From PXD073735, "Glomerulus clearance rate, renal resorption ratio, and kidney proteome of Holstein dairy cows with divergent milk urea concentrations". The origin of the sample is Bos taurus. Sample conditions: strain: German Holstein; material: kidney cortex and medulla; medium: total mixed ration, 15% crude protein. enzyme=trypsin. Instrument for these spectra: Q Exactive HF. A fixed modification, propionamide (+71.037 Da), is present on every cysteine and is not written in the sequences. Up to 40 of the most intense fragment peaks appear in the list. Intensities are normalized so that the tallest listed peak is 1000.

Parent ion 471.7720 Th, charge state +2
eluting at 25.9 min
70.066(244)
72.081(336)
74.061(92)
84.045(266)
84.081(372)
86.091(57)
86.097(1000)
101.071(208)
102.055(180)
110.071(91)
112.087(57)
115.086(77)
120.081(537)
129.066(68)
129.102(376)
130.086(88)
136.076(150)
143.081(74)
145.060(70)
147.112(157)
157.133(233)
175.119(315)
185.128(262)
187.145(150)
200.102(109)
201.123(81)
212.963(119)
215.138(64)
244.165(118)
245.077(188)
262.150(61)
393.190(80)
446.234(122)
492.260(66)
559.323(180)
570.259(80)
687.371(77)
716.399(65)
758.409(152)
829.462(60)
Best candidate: LAAQLEAAR (almost certain, 99%)
Modifications: none
Chemical formula: C40H71N13O13
Share of listed intensity explained: 44%
Organism: Bos taurus
Observed mass: 941.529 Da
Order taken from the database: E6-A8
Peak labels:
ion	m/z
imm(E-H2O)	84.045
imm(L/I)	86.097
imm(Q)	101.071
imm(E)	102.055
imm(R-NH3)	112.087
a2	157.133
y1	175.119
b2	185.128
y4	446.234
y5	559.323
y6	687.371
y7	758.409
y8	829.462